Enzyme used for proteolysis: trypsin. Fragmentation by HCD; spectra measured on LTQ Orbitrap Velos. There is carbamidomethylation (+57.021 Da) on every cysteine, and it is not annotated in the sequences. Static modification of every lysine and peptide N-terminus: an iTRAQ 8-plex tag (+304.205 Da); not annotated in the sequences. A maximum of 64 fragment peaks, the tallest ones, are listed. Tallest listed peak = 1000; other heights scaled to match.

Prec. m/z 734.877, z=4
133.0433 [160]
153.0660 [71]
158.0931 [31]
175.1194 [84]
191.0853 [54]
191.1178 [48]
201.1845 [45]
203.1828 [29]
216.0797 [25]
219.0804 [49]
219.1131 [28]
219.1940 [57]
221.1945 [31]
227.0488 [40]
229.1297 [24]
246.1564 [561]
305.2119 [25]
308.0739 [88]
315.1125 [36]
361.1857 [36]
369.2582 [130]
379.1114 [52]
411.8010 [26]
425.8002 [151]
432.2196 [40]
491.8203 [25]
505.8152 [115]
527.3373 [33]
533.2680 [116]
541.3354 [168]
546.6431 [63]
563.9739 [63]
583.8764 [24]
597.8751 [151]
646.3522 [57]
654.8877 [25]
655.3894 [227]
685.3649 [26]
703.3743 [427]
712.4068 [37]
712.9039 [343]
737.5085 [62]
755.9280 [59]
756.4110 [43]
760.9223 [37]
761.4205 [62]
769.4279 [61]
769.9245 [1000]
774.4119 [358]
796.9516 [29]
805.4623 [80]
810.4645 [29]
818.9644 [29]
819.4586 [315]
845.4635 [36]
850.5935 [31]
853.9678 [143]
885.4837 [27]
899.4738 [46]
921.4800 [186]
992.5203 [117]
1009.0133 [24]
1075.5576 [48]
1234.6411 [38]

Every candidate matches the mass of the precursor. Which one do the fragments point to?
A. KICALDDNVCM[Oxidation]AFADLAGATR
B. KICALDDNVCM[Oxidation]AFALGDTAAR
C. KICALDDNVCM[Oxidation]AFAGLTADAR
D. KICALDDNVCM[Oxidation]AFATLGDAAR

Answer: C

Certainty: 0.99
Marked peaks:
- y1, 175.12
- y2, 246.16
- y3, 361.19
- y4, 432.22
- y5, 533.27
- y6, 646.35
- y7, 703.37
- y8, 774.41
- y9, 921.48
- y10, 992.52
- b1, 737.51
- b1 2+, 369.26
- b2, 850.59
- b2 2+, 425.80
- b3 2+, 505.82
- b4 2+, 541.34
- b5 2+, 597.88
- b6 2+, 655.39
- b7 2+, 712.90
- b8 2+, 769.92
- b9 2+, 819.46
- b10 2+, 899.47
- y1-NH3, 158.09
- y2-NH3, 229.13
- y7-H2O, 685.36
- y8-H2O, 756.41
- y11-CH4SO, 1075.56
- b8-H2O 2+, 760.92
- b8-NH3 2+, 761.42
- b9-H2O 2+, 810.46
- internal M[Oxidation]A-CO, 191.09
- internal AF-CO, 191.12
- internal M[Oxidation]A, 219.08
- internal AF, 219.11
- internal CM[Oxidation], 308.07
- internal CM[Oxidation]A, 379.11
- immonium C(cam), 133.04
- tag ion, 305.21